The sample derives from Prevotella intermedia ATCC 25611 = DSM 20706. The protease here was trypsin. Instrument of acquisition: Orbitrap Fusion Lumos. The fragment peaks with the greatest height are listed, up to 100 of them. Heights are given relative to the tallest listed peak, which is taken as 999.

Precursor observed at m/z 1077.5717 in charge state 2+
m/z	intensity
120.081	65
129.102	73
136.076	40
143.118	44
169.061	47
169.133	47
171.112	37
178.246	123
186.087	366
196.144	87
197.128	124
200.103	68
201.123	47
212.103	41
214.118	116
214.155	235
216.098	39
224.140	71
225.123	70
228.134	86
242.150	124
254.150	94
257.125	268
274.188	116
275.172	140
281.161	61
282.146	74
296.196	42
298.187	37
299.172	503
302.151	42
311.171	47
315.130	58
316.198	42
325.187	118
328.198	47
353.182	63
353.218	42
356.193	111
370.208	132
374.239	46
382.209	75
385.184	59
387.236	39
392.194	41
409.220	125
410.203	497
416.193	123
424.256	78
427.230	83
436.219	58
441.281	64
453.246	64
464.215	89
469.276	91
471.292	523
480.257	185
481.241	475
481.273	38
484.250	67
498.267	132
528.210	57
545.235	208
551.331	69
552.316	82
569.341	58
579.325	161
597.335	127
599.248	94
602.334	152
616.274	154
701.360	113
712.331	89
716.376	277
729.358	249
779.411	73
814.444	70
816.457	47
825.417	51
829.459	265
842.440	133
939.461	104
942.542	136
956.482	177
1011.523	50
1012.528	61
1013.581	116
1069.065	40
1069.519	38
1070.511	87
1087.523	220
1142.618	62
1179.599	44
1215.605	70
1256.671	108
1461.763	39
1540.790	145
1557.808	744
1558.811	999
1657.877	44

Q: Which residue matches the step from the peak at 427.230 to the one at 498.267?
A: Between the peaks lies a gap of 71.037, matching alanine (A), for which the residue mass is 71.037.

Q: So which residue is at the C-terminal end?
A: That is lysine (K).

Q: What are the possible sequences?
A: QIGQAVPGFNEALLNMPVGAK
Chance of being right: 99%

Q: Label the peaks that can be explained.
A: imm. F = 120.081 | y1-H2O+ = 129.102 | internal IG-CO = 143.118 | internal VP-CO = 169.133 | internal IG = 171.112 | internal GQ = 186.087 | internal VP = 197.128 | internal QA = 200.103 | y2-NH3+ = 201.123 | a2+ = 214.155 | b2-H2O+ = 224.140 | b2-NH3+ = 225.123 | internal LN = 228.134 | b2+ = 242.150 | internal VPG = 254.150 | internal GQA = 257.125 | y3+ = 275.172 | b3-H2O+ = 281.161 | b3-NH3+ = 282.146 | b3+ = 299.172 | internal PGF = 302.151 | internal NEA = 315.130 | internal AVPG = 325.187 | internal GQAV = 356.193 | internal IGQA = 370.208 | y4+ = 374.239 | b4-H2O+ = 409.220 | b4-NH3+ = 410.203 | internal PGFN = 416.193 | b4+ = 427.230 | y5+ = 471.292 | b5-H2O+ = 480.257 | b5-NH3+ = 481.241 | b5+ = 498.267 | internal PGFNE = 545.235 | a6+ = 569.341 | b6-H2O+ = 579.325 | b6+ = 597.335 | y6+ = 602.334 | internal PGFNEA = 616.274 | y7+ = 716.376 | y15++ = 779.411 | y8+ = 829.459 | y9+ = 942.542 | b10+ = 1012.528 | y10+ = 1013.581 | prec-NH3++ = 1069.065 | y11+ = 1142.618 | y12+ = 1256.671 | y15-NH3+ = 1540.790 | y15+ = 1557.808 | y15+ isotope = 1558.811

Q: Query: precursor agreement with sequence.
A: Calc. m/z 1077.5724, error -0.7 ppm.

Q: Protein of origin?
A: Peptidyl-prolyl cis-trans isomerase (CUC04_07050, A0A2G9IHC6), residues 229 to 249; the same sequence is also encoded elsewhere (other genes: 11).